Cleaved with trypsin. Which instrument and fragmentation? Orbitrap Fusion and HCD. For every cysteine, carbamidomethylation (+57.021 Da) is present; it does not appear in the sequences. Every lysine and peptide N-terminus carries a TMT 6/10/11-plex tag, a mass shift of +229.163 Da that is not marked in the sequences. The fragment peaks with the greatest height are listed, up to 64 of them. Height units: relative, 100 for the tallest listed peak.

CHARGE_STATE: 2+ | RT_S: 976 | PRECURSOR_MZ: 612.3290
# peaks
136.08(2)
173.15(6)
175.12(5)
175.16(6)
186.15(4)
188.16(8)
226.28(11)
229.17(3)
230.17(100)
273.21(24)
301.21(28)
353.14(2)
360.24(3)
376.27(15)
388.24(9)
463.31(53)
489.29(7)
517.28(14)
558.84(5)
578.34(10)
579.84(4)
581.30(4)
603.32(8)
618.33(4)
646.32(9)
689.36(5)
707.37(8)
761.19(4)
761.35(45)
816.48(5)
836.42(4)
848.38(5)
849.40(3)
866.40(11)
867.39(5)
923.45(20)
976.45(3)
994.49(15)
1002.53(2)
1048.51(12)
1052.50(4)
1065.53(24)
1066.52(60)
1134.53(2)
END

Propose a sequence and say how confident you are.
ASEEDSK, confident, 99%

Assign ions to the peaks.
y1 +K	376.27
y2 +S	463.31
y3 +D	578.34
y4 +E	707.37
y5 +E	836.42
y6 +S	923.45
b1 +A	301.21
b2 +S	388.24
b3 +E	517.28
b4 +E	646.32
b5 +D	761.35
b6 +S	848.38
y4-H2O	689.36
a1	273.21
a2	360.24
a3	489.29
a4	618.33
precursor-H2O^2+	603.32
tag ion	230.17

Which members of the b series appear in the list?
b1, b2, b3, b4, b5 and b6.